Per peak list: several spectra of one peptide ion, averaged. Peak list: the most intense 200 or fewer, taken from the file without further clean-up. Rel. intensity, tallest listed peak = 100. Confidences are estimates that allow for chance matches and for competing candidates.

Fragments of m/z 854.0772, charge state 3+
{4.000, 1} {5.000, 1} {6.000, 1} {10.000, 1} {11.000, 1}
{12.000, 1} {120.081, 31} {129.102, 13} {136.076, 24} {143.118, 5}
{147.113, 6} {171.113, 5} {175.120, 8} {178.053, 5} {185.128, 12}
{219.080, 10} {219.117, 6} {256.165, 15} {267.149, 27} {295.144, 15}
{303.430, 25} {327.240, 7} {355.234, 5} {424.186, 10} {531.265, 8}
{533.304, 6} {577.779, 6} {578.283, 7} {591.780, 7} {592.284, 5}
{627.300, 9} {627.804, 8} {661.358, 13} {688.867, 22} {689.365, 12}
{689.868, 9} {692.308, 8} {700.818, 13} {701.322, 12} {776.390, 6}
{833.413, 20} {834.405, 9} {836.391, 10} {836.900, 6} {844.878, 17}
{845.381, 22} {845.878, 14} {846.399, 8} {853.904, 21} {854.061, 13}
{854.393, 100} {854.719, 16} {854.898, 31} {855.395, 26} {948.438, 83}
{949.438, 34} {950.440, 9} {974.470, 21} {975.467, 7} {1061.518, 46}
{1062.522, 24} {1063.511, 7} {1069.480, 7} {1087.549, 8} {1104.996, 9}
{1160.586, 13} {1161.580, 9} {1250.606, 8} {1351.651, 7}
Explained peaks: 175.120 is y(1), 533.304 is y(5), 661.358 is y(6), 776.390 is y(7), 833.413 is y(8), 948.438 is y(9), 1061.518 is y(10), 531.265 is y(10)++, 1160.586 is y(11), 295.144 is b(2), 424.186 is b(3), 591.780 is b(10)++, 627.300 is b(11)++, 700.818 is b(12)++, 692.308 is b(12)-NH3++, 143.118 is internal VA-CO, 171.113 is internal VA, 219.080 is internal AM[Oxidation], 120.081 is Imm-F, 592.284 is b(10)++ isotope, 627.804 is b(11)++ isotope, 701.322 is b(12)++ isotope, 834.405 is y(8) isotope, 949.438 is y(9) isotope, 950.440 is y(9) 2nd isotope, 1062.522 is y(10) isotope, 1063.511 is y(10) 2nd isotope, 1161.580 is y(11) isotope
Likeliest peptide: FFEVM[Oxidation]KGNNVAM[Oxidation]VIN[Deamidated]GDQGTISR
ID confidence: secure
Other contenders: none found
Chemical formula: C109H174N30O37S2; Calculated mass: 2559.2098 Da; Explained intensity: 44%; Backbone bonds with an ion: 12 of 22; Residues the ladder does not order: V4-V10, G19-S22

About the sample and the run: Derived from Escherichia coli. Precursor fragmentation: HCD.